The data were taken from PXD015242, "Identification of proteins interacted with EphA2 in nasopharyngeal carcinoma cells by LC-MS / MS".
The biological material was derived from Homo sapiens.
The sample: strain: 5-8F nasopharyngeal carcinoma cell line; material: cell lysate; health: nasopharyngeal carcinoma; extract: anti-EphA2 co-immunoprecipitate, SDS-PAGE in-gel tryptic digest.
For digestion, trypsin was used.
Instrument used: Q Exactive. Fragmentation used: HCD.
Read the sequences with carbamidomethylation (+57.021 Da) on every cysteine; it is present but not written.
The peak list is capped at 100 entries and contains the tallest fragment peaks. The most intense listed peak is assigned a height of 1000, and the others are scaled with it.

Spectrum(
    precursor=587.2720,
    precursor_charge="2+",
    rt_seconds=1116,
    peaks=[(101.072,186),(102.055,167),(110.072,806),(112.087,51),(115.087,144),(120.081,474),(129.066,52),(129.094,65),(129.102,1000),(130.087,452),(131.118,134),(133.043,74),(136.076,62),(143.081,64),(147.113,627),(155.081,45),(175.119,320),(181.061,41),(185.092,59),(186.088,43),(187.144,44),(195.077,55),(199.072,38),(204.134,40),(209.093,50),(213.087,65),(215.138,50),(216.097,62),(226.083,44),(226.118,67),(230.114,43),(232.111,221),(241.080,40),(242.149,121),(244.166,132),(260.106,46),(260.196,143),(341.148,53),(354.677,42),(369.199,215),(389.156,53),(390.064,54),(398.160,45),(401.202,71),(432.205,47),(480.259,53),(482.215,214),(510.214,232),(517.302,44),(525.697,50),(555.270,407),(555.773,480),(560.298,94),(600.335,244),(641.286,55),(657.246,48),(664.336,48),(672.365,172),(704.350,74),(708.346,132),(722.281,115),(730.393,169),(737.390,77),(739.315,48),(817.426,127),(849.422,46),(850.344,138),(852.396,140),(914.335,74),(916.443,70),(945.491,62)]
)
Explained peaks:
147.113: y1
260.196: y2
517.302: y4
664.336: y5
401.202: y6^2
226.083: b2
510.214: b4
657.246: b5
914.335: b7
129.102: y1-H2O
130.087: y1-NH3
600.335: y5-CH4SO
369.199: y6-CH4SO^2
850.344: b7-CH4SO
482.215: a4
555.270: precursor-CH4SO^2
101.072: Q immonium
102.055: E immonium
110.072: H immonium
120.081: F immonium
555.773: precursor-CH4SO^2+i
Leading candidate: [-17.0265]-QNFHM[+15.9949]EQLK [99%]
Mass error: +0.9 ppm | Share of listed intensity explained: 60% | Backbone bonds with an ion: 6 of 8 | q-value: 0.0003 | From protein: SWI/SNF complex subunit SMARCC1 (SMARCC1, Q92922) | Location: 940-948 | Taxon: Homo sapiens | Order not shown by the fragments: Q1-N2, E6-Q7